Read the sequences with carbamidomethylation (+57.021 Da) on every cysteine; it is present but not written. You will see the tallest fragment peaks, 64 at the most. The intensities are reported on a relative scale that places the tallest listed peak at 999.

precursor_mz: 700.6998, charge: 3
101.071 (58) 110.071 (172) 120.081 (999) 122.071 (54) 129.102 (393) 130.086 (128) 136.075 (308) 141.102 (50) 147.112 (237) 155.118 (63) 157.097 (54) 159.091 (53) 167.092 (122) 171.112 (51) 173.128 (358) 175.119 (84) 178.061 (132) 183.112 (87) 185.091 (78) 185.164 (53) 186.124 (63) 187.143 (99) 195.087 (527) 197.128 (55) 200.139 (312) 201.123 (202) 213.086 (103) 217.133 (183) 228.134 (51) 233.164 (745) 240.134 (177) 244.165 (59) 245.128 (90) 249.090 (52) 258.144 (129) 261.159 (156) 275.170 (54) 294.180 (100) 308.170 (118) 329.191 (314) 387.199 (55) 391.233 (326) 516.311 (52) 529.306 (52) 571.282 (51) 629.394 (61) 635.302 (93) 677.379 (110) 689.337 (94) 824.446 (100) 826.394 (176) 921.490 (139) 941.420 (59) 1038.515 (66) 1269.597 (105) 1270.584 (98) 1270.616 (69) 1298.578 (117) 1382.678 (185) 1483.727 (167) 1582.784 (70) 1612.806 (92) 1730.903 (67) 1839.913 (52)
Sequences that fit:
  FIGSLVTIGASLDHCSLPGR [0.99]
Modifications: only the fixed ones
Calculated monoisotopic mass: 2099.0834 Da
Matched intensity: 41%
Cleavages seen: 11 of 19
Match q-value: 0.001
Protein: Dihydroxyacetone kinase (DASC09_026810, A0AAV5QLA1)
Location: 194-213
Measured neutral mass: 2099.078 Da
Residues the ladder does not order: F1-I2, G3-L5, G9-L12, S16-L17, P18-G19
Ions assigned: 175.119 = y1 +R | 329.191 = y3 +PG | 529.306 = y5 +SL | 689.337 = y6 +C | 826.394 = y7 +H | 941.420 = y8 +D | 1269.597 = y12 | 635.302 = y12^2 | 1382.678 = y13 +I | 1483.727 = y14 +T | 1582.784 = y15 +V | 1839.913 = y18 +GSL | 261.159 = b2 +FI | 387.199 = b4-18 | 233.164 = a2 | 240.134 = internal IGS-18 | 258.144 = internal IGS | 110.071 = imm(H) | 120.081 = imm(F)

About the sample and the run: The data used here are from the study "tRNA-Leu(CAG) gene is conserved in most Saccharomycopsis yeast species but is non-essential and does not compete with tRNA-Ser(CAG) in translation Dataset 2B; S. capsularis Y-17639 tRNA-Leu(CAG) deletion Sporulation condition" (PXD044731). organism=Saccharomycopsis capsularis. The study asks whether the conserved tRNA-Leu(CAG) gene in Saccharomycopsis yeasts, which translate CUG as serine, contributes to translation, particularly during sporulation. This dataset covers a tRNA-Leu(CAG) deletion strain of S. capsularis grown under sporulation conditions, analysed by shotgun proteomics to check how CUG codons are translated. Sample details: strain: NRRL Y-17639; genotype: tRNA-Leu(CAG) deletion; material: cells; treatment: sporulation condition; medium: YM agar; time: 24 days at 25 °C. Protein cleavage by trypsin. Instrument for these spectra: Q Exactive. Where isotope peaks gave a fragment's charge, it was converted to its singly charged m/z.